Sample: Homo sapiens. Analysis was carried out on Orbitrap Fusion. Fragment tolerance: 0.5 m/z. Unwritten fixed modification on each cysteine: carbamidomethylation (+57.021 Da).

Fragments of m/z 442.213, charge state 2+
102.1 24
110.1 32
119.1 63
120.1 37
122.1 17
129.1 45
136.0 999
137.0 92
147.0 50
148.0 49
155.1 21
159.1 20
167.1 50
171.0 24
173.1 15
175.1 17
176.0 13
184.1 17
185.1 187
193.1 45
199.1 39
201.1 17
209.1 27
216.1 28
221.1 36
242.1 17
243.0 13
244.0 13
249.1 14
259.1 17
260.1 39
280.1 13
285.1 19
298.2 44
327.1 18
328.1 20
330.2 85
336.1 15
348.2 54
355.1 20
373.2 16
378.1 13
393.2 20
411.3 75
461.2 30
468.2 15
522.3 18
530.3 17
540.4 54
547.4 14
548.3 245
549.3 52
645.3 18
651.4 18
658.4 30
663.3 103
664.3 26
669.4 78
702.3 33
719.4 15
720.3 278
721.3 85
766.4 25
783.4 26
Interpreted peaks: 185.1 = y1, 348.2 = y2, 461.2 = y3, 548.3 = y4, 663.3 = y5, 720.3 = y6, 221.1 = b2, 167.1 = y1-18, 330.2 = y2-18, 702.3 = y6-18, 193.1 = a2, 549.3 = y4+i, 664.3 = y5+i, 721.3 = y6+i
Interpretation: YGDSLYR[+10.0083], probability 99%
Modifications: a heavy SILAC label on R7
Chemical formula: C33[13C]6H56N6[15N]4O13
Calculated mass: 882.4111 Da
Cleavages seen: 6 of 6
Residues the ladder does not order: none